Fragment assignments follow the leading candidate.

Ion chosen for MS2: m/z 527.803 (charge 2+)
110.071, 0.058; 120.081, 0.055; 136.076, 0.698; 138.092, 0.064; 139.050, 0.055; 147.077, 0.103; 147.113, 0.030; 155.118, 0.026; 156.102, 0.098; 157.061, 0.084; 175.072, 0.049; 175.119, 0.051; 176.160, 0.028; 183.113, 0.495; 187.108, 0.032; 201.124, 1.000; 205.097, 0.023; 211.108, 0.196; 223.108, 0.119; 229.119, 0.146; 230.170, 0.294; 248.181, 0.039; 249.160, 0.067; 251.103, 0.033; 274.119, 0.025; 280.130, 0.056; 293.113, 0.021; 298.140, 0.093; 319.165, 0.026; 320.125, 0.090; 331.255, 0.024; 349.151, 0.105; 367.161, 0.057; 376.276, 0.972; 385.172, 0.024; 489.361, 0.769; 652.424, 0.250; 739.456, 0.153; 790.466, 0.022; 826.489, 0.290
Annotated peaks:
| m/z | ion |
|---|---|
| 376.276 | y1 |
| 489.361 | y2 |
| 652.424 | y3 |
| 739.456 | y4 |
| 826.489 | y5 |
| 229.119 | b2 |
| 211.108 | b2-H2O |
| 298.140 | b3-H2O |
| 385.172 | b4-H2O |
| 201.124 | a2 |
| 147.077 | int(SS-CO) |
| 157.061 | int(SS-H2O) |
| 175.072 | int(SS) |
| 187.108 | int(VS) |
| 223.108 | int(SY-CO) |
| 251.103 | int(SY) |
| 136.076 | Imm-Y |
| 230.170 | tag ion |
Putative peptide: EVSSYIK(tmt)
Reliability: secure, 99%
Next best: none close
PTMs: a TMT 6/10/11-plex tag on K7 | Calculated monoisotopic mass: 1053.5909 Da | Bond coverage: 5 of 6 | Residues the ladder does not order: E1-V2

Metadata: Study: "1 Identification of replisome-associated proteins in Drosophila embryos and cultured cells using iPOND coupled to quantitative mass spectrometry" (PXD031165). The sample under study is from Drosophila melanogaster. Sample details: extract: iPOND streptavidin pull-down of EdU-labelled nascent chromatin; multiplexed conditions: EdU pulse and thymidine chase replicates. Digest: trypsin. Spectra were acquired by HCD fragmentation.